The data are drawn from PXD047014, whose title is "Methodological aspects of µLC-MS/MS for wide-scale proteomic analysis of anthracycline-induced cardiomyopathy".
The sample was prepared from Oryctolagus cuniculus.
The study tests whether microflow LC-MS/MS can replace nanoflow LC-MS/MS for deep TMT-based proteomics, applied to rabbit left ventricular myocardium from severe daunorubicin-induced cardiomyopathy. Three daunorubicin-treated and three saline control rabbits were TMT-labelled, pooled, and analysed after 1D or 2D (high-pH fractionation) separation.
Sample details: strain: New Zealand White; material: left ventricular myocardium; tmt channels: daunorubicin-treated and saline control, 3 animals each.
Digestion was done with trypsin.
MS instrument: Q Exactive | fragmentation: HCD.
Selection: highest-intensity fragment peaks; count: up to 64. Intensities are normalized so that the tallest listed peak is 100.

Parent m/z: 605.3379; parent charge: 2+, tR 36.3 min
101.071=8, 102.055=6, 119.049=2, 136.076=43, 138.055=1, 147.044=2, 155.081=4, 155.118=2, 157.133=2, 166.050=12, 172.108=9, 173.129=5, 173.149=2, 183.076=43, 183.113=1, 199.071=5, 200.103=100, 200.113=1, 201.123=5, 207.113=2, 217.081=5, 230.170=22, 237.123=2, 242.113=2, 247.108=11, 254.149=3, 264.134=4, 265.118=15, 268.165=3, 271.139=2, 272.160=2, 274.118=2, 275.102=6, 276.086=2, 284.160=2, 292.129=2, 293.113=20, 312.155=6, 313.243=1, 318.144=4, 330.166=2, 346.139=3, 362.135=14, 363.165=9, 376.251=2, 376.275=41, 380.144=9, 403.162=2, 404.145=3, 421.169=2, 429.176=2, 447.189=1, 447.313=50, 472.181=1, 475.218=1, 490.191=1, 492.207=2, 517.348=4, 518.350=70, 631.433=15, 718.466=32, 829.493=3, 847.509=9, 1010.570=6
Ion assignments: {"y1 +K(+229.16)": 376.275, "y2 +A": 447.313, "y3 +A": 518.350, "y4 +I": 631.433, "y5 +S": 718.466, "y6 +E": 847.509, "y7 +Y": 1010.570, "b2 +AQ": 200.103, "b3 +Y": 363.165, "b4 +E": 492.207, "y6-18": 829.493, "b2-17": 183.076, "b3-17": 346.139, "a2": 172.108, "int(SI-28)": 173.129, "int(SI-18)": 183.113, "int(ES-18)": 199.071, "int(SI)": 201.123, "int(ES)": 217.081, "int(SIA-18)": 254.149, "int(QY-28)": 264.134, "int(YE-28)": 265.118, "int(SIA)": 272.160, "int(YE-18)": 275.102, "int(QY)": 292.129, "int(YE)": 293.113, "int(ESI-18)": 312.155, "int(ESI)": 330.166, "int(YES-18)": 362.135, "int(YES)": 380.144, "int(QYE-18)": 403.162, "int(QYE)": 421.169, "imm(Q)": 101.071, "imm(E)": 102.055, "imm(Y)": 136.076, "cleaved tag": 230.170}
Peptide call: AQYESIAAK(+229.16), probability 99%
PTMs: a TMT 6/10/11-plex tag on K9
Calculated monoisotopic mass: 1208.6604 Da
Precursor error: +0.7 ppm
Intensity explained: 88%
Bond coverage: 7 of 8
Order not shown by the fragments: A1-Q2